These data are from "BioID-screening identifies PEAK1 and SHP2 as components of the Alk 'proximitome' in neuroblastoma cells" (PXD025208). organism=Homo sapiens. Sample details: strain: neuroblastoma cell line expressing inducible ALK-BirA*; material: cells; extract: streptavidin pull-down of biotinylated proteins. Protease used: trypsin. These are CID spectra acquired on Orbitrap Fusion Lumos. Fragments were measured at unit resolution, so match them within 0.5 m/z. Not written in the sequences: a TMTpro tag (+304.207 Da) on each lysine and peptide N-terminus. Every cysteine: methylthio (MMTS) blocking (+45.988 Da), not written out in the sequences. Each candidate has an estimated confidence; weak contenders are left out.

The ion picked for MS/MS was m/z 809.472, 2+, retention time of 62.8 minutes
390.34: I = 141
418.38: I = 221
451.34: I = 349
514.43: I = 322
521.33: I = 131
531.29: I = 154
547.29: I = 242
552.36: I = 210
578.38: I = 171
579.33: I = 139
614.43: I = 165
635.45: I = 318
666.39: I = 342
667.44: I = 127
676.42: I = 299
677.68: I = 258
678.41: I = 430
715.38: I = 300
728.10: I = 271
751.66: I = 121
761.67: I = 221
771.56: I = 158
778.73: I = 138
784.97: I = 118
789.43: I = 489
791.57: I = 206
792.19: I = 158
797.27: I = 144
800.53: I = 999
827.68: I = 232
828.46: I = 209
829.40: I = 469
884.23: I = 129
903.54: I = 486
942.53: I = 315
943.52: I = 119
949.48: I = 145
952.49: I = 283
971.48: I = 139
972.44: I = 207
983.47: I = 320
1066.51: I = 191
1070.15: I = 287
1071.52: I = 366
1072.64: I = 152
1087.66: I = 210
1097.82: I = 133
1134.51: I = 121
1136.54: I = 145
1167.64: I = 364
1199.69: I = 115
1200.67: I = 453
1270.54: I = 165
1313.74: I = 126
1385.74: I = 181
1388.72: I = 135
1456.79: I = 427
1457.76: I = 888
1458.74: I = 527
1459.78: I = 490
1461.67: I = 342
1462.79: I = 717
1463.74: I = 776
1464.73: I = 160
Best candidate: LEELYNTK
Reliability: confident
Also possible: n/a
Chemical formula: C61[13C]14H122N12[15N]4O22
Explained intensity: 34%
Bonds covered: 7 of 7
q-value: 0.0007
Precursor neutral mass: 1616.929 Da
Fragment assignments:
390.34: I = 141 a1
418.38: I = 221 b1
451.34: I = 349 y1
514.43: I = 322 unassigned
521.33: I = 131 unassigned
531.29: I = 154 unassigned
547.29: I = 242 b2
552.36: I = 210 y2
578.38: I = 171 unassigned
579.33: I = 139 unassigned
614.43: I = 165 unassigned
635.45: I = 318 unassigned
666.39: I = 342 y3
667.44: I = 127 y3 13C
676.42: I = 299 b3
677.68: I = 258 unassigned
678.41: I = 430 unassigned
715.38: I = 300 unassigned
728.10: I = 271 unassigned
751.66: I = 121 unassigned
761.67: I = 221 unassigned
771.56: I = 158 unassigned
778.73: I = 138 unassigned
784.97: I = 118 unassigned
789.43: I = 489 b4
791.57: I = 206 unassigned
792.19: I = 158 unassigned
797.27: I = 144 unassigned
800.53: I = 999 precursor-H2O++
827.68: I = 232 unassigned
828.46: I = 209 unassigned
829.40: I = 469 y4
884.23: I = 129 unassigned
903.54: I = 486 unassigned
942.53: I = 315 y5
943.52: I = 119 y5 13C
949.48: I = 145 unassigned
952.49: I = 283 b5
971.48: I = 139 unassigned
972.44: I = 207 unassigned
983.47: I = 320 unassigned
1066.51: I = 191 b6
1070.15: I = 287 unassigned
1071.52: I = 366 y6
1072.64: I = 152 y6 13C
1087.66: I = 210 unassigned
1097.82: I = 133 unassigned
1134.51: I = 121 unassigned
1136.54: I = 145 unassigned
1167.64: I = 364 b7
1199.69: I = 115 unassigned
1200.67: I = 453 y7
1270.54: I = 165 unassigned
1313.74: I = 126 unassigned
1385.74: I = 181 unassigned
1388.72: I = 135 unassigned
1456.79: I = 427 unassigned
1457.76: I = 888 unassigned
1458.74: I = 527 unassigned
1459.78: I = 490 unassigned
1461.67: I = 342 unassigned
1462.79: I = 717 unassigned
1463.74: I = 776 unassigned
1464.73: I = 160 unassigned